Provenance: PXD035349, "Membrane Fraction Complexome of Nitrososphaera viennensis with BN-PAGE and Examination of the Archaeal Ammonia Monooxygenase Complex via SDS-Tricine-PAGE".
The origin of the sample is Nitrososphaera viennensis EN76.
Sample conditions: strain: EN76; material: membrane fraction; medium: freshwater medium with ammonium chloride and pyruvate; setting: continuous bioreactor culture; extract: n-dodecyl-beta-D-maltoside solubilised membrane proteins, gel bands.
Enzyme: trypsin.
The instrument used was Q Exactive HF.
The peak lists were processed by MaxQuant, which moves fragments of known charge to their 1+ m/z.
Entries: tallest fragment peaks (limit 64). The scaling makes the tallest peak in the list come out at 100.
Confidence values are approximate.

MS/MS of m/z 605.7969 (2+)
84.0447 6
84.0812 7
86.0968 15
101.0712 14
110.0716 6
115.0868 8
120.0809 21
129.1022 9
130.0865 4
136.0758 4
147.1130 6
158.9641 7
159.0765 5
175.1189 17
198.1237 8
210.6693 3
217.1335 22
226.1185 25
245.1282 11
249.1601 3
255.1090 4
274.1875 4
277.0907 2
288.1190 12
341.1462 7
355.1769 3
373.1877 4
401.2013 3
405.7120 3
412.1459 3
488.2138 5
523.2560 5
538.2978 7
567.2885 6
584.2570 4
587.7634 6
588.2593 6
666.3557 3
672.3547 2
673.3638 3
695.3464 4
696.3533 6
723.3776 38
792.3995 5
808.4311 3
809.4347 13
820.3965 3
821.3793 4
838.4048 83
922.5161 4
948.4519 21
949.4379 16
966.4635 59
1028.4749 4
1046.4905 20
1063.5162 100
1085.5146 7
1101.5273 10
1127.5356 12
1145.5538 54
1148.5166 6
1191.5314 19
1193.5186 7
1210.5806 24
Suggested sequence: FPQN(deam)GQYTVR, high, 99%
Modified residues: deamidation on N4; Molecular formula: C54H79N15O17; Mass error: +1.2 ppm; Explained intensity: 65%; Bonds covered: 8 of 9; From protein: Uncharacterized protein (NVIE_014350, A0A060HQ49); Species: Nitrososphaera viennensis; Residues whose order the peaks leave open: Y7-T8
Peak labels: 84.0447 Q-NH3 immonium; 101.0712 Q immonium; 120.0809 F immonium; 136.0758 Y immonium; 175.1189 y1; 198.1237 internal PQ-CO; 217.1335 a2; 226.1185 internal PQ; 245.1282 b2; 274.1875 y2; 341.1462 internal PQN(deam); 355.1769 b3-H2O; 373.1877 b3; 488.2138 b4; 523.2560 y9-H2O++; 538.2978 y4; 666.3557 y5; 723.3776 y6; 820.3965 y7-H2O; 821.3793 y7-NH3; 838.4048 y7; 948.4519 y8-H2O; 949.4379 y8-NH3; 966.4635 y8; 1046.4905 y9-NH3; 1063.5162 y9; 1210.5806 precursor